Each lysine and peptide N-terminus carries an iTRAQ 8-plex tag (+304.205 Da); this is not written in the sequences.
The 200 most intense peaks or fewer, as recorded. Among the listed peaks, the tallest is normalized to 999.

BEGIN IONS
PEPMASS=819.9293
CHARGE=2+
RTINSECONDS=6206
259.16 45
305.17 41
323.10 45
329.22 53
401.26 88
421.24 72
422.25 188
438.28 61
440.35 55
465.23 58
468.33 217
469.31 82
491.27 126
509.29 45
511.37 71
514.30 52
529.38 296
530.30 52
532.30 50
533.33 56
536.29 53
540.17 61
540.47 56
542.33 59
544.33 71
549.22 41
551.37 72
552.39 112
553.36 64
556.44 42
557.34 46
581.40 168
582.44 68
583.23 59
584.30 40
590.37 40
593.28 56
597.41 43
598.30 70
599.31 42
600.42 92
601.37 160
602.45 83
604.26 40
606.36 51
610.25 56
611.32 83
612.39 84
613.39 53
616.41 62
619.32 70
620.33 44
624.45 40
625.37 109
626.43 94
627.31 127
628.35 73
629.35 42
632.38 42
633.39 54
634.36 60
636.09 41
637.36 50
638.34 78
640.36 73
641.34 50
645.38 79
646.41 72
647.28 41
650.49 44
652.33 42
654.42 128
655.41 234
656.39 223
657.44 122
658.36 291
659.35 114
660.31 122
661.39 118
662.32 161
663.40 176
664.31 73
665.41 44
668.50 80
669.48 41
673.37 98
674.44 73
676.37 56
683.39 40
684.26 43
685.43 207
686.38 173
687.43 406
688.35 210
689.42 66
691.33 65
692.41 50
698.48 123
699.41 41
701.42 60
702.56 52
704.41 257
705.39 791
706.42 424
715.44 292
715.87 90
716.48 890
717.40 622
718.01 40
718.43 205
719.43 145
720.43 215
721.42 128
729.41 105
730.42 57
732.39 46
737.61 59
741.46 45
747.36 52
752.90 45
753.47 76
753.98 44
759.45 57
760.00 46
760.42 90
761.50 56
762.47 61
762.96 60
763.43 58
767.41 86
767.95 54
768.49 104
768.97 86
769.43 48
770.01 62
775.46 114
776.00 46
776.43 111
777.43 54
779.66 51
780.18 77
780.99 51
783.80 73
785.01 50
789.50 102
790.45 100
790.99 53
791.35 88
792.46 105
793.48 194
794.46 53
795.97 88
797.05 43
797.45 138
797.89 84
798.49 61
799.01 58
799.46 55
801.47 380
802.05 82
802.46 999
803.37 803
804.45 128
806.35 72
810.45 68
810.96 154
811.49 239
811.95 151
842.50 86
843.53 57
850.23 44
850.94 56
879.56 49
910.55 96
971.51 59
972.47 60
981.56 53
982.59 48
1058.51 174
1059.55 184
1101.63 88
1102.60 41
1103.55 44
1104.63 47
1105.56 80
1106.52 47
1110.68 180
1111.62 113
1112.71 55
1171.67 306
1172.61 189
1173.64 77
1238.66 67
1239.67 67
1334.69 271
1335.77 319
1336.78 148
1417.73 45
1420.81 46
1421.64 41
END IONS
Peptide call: YLSELAEQPER
Confidence: strong
Formula: C65[13C]7H115N18[15N]O24
Calculated monoisotopic mass: 1637.8568 Da
Precursor mass error: -7.7 ppm
Intensity explained: 17%
Cleavages seen: 9 of 10
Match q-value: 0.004
Protein: Histone acetyltransferase KAT8 (Kat8, Q9D1P2)
Organism: Mus musculus
Residues whose order the peaks leave open: E10-R11
Matched peaks: y3 = 401.26 | a1 = 440.35 | b1 = 468.33 | b1 M+1 = 469.31 | y4 = 529.38 | y4 M+1 = 530.30 | b2 = 581.40 | b2 M+1 = 582.44 | b3-H2O = 650.49 | y5 = 658.36 | y5 M+1 = 659.35 | b3 = 668.50 | b3 M+1 = 669.48 | y6 = 729.41 | y6 M+1 = 730.42 | b4 = 797.45 | parent-H2O++ = 810.96 | y7 = 842.50 | y7 M+1 = 843.53 | b5 = 910.55 | y8 = 971.51 | b6 = 981.56 | y9 = 1058.51 | b7 = 1110.68 | b7 M+1 = 1111.62 | y10 = 1171.67 | y10 M+1 = 1172.61 | b8 = 1238.66 | b9 = 1335.77 | b9 M+1 = 1336.78

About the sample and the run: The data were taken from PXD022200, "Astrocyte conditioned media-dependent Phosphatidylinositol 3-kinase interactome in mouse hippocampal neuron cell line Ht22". The sample derives from Mus musculus. The sample: strain: Ht22; material: cells; extract: PI3K p85 immunoprecipitate; mixed channels: astrocyte conditioned media x3, cell-free media x3, blocking-peptide negative control. The peptides come from proteins digested with trypsin. Run on Orbitrap Fusion, fragmented with CID. Fragment masses are of low resolution, good to about 0.5 m/z.